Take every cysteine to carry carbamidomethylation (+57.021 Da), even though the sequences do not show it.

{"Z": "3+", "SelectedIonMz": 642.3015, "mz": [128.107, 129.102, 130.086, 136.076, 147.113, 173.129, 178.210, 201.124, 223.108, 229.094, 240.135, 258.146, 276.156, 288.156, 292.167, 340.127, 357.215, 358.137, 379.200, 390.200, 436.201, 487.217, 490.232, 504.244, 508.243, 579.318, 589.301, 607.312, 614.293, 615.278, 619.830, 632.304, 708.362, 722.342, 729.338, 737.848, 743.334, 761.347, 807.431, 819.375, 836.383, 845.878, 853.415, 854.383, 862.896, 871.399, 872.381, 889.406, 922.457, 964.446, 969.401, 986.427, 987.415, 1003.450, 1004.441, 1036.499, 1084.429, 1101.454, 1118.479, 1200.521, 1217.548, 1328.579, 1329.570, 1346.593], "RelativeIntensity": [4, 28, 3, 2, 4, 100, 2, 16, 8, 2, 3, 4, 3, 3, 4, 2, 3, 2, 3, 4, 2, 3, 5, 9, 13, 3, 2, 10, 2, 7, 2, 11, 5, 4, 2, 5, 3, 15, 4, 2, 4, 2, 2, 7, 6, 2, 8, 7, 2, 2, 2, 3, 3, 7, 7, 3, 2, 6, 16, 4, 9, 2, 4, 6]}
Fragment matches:
147.113 → y1 +K
276.156 → y2 +E
390.200 → y3 +N
504.244 → y4 +N
632.304 → y5 +Q
761.347 → y6 +E
889.406 → y7 +Q
1003.450 → y8 +N
1118.479 → y9 +N(deam)
1217.548 → y10 +V
1346.593 → y11 +E
737.848 → y12²⁺ +K
819.375 → y13²⁺ +Y
862.896 → y14²⁺ +S
201.124 → b2 +SI
288.156 → b3 +S
579.318 → b5 +YK
708.362 → b6 +E
807.431 → b7 +V
922.457 → b8 +N(deam)
1036.499 → b9 +N
129.102 → y1-H2O
130.086 → y1-NH3
258.146 → y2-H2O
487.217 → y4-NH3
614.293 → y5-H2O
615.278 → y5-NH3
743.334 → y6-H2O
871.399 → y7-H2O
872.381 → y7-NH3
436.201 → y7-H2O²⁺
986.427 → y8-NH3
1101.454 → y9-NH3
1200.521 → y10-NH3
1328.579 → y11-H2O
1329.570 → y11-NH3
729.338 → y12-NH3²⁺
854.383 → y14-NH3²⁺
173.129 → a2
229.094 → int NN
292.167 → int YK
357.215 → int KEV
358.137 → int N(deam)NQ
379.200 → int SYK
508.243 → int SYKE
136.076 → imm Y
987.415 → y8-NH3 isotope
1004.441 → y8 isotope
Potential peptides:
  SISYKEVN(deam)NQEQNNEK	80%
  SISYKEVNN(deam)QEQNNEK	15%
Neutral mass: 1923.883 Da

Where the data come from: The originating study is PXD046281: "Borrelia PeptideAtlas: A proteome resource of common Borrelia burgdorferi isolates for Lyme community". The biological source of the sample is Borreliella burgdorferi. Sample conditions: run type: fraction series; strain: B31-5A4; extract: total proteome, high pH reversed-phase fractionation; fraction: fraction 6.